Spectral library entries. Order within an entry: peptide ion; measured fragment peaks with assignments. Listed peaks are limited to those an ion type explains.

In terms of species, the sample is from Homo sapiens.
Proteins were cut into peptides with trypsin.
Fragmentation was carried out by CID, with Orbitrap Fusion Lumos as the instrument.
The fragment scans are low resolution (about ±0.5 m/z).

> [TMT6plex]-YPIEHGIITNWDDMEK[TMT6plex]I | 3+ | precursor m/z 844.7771
489.4 8 y2
577.0 56 b8^2+
618.6 28 b9-H2O^2+ or y3
627.4 22 b9^2+
675.5 14 b10-H2O^2+
684.3 17 b10^2+
732.4 16 b4
733.4 6 b4 13C
738.4 8 y10-H2O^2+
749.5 20 y4
777.3 9 b11^2+
801.4 100 b16^3+
864.4 18 y5
892.6 36 b13^2+
979.5 21 y6
1022.7 17 b15^2+
1165.6 14 y7
1166.5 7 y7 13C
1279.7 11 y8
1280.6 8 y8 13C
1380.7 17 y9
1381.7 9 y9 13C
Reliability: almost certain

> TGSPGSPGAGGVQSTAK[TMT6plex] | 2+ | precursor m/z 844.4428
376.3 3 y1
447.4 3 y2
469.3 6 b6-H2O
487.2 3 b6
548.4 2 y3
601.5 34 y11^2+
635.6 6 y4
644.9 6 y12^2+
694.3 4 b9-H2O
721.9 100 y14^2+
751.4 1 b10-H2O
756.5 5 y15-H2O^2+
763.5 8 y5
765.4 16 y15^2+
808.4 1 b11-H2O
826.5 8 b11
835.5 10 prec-H2O^2+
862.6 2 y6
907.5 3 b12-H2O
919.6 5 y7
925.4 3 b12
976.6 14 y8
1035.5 2 b13-H2O
1047.7 2 y9
1053.5 2 b13
1104.7 2 y10
1201.7 39 y11
1202.7 3 y11 13C
1241.6 1 b15
1294.7 1 b16-H2O
Reliability: almost certain